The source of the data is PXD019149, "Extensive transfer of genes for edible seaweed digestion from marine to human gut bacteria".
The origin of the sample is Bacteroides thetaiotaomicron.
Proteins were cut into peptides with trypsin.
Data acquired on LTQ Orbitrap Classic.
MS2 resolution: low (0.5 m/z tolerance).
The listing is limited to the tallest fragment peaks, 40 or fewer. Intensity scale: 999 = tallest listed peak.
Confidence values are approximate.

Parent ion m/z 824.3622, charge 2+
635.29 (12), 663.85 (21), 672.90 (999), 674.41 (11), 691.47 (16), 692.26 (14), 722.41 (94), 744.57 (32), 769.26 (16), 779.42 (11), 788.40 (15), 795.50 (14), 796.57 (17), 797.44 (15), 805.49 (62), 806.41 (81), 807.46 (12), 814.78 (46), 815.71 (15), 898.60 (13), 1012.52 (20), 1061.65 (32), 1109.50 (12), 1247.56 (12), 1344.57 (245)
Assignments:
y11-H2O^2: 663.85
y11^2: 672.90
y12^2 or a7: 722.41
y8: 1061.65
y11: 1344.57
Interpretation: GFVPGEYTEENYDK (firm)
Modified residues: none; Chemical formula: C74H102N16O27; Precursor mass error: -0.1 ppm; Intensity explained: 76%; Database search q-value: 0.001; Protein match: Isoleucine--tRNA ligase (ileS, A0AAP3SA96); Location: 591-604; Order not shown by the fragments: G1-V3, P4-E6, Y7-K14